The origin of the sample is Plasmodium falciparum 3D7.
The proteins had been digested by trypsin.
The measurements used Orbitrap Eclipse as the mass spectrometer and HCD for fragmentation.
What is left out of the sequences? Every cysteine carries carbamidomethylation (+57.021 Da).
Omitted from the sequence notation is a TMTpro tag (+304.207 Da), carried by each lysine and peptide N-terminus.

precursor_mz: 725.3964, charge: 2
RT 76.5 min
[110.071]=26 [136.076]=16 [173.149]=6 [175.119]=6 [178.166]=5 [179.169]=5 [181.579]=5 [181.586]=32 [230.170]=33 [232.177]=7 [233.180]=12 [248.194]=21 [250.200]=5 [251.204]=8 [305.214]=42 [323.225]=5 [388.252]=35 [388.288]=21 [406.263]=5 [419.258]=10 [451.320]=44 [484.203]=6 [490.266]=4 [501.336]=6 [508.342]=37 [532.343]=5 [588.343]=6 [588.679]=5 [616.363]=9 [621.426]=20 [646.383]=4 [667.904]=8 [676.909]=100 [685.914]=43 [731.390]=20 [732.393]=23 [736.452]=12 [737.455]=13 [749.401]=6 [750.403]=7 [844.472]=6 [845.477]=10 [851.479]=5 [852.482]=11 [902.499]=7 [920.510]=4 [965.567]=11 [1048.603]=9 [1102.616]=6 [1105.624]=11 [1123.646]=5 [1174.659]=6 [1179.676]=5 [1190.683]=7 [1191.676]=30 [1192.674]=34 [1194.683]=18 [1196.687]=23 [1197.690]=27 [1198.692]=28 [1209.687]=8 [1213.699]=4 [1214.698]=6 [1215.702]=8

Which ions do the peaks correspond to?
451.320 = y1 | 508.342 = y2 | 621.426 = y3 | 736.452 = y4 | 851.479 = y5 | 501.336 = b2-98 | 616.363 = b3-98 | 731.390 = b4-98 | 844.472 = b5-98 | 305.214 = whole tag

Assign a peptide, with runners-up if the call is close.
T(ph)IDDIGK (85%); T(ph)LDDIGK (10%)

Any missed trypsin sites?
Missed cleavages: none.

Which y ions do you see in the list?
y1, y2, y3, y4 and y5.

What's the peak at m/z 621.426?
What appears at m/z 621.426 is y3, namely the last 3 residues (IGK), charge 1+.

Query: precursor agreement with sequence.
With a calculated m/z of 725.3959, the error comes to +0.6 ppm.